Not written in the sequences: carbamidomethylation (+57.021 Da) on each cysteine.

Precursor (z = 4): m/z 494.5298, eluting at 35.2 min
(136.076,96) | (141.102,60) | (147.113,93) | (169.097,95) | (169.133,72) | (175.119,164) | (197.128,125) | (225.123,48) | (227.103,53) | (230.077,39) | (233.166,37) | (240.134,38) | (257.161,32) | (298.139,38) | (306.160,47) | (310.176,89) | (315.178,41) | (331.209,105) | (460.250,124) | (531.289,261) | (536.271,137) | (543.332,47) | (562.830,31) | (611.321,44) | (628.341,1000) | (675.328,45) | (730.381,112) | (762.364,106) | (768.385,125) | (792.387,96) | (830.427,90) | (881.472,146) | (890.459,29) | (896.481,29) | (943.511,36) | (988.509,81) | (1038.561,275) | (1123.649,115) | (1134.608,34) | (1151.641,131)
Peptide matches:
1. AAKPTKPAASDLPVPAEGVR [probable, 90%]
Chemical formula: C87H147N25O27; Calculated mass: 1974.0898 Da; Bonds covered: 7 of 19; Neutral mass: 1974.090 Da; Order taken from the database: A1-D11, P13-V14, G18-V19
Peak assignments: 175.119 (y1+); 331.209 (y3+); 460.250 (y4+); 531.289 (y5+); 628.341 (y6+); 1038.561 (b11+); 1151.641 (b12+); 257.161 (y2-NH3+); 611.321 (y6-NH3+); 306.160 (y6-NH3++); 1134.608 (b12-NH3+); 1123.649 (a12+); 141.102 (int PA-CO); 169.097 (int PA); 169.133 (int PV-CO); 197.128 (int PV); 240.134 (int PAA); 298.139 (int PAE)

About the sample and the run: Species sampled: Ovis aries. Digestion protease: trypsin. Mass spectrometer: Q Exactive.